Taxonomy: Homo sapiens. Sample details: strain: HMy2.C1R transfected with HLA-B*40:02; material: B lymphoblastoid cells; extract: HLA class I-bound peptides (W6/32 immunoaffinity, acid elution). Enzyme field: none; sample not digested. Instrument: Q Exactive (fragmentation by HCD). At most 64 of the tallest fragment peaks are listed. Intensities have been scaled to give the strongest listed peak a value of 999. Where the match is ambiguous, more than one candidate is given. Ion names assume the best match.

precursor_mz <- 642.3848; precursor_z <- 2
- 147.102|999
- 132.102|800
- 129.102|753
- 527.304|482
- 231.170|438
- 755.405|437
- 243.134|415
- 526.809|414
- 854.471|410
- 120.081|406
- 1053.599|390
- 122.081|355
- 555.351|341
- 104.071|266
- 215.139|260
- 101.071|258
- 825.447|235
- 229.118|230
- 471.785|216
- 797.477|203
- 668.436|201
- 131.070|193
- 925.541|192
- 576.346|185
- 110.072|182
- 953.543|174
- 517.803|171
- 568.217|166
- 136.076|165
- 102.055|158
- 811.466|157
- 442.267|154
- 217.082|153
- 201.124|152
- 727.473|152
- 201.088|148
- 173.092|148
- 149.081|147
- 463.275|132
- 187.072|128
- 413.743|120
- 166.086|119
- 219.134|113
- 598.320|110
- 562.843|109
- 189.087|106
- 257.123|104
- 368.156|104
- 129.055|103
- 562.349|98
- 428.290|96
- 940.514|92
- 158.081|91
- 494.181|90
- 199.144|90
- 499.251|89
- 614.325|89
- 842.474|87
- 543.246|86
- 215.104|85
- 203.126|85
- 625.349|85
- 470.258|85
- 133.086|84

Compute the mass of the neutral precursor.
Neutral mass = 2 × (m/z − 1.00728) = 1282.755 Da.

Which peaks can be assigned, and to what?
immonium Q = 101.071; immonium E = 102.055; y1 = 132.102; a2 = 215.139; y2 = 231.170; b2 = 243.134; b4 = 442.267; b8²⁺ = 463.275; y4-NH3 = 470.258; int LEQQ = 499.251; b9²⁺ = 527.304; b5 = 555.351; y5-H2O = 598.320; b6 = 668.436; b7 = 797.477; b8 = 925.541; b9 = 1053.599

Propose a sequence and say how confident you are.
IEKAILEQQVL - 99%

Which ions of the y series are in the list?
y1 and y2.

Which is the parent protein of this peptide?
Microtubule-actin cross-linking factor 1, isoforms 1/2/3/4/5 (MACF1, Q9UPN3), residues 1460 to 1470.

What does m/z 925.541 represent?
Peak at m/z 925.541, assigned b8: the first 8 residues (IEKAILEQ), charge 1+.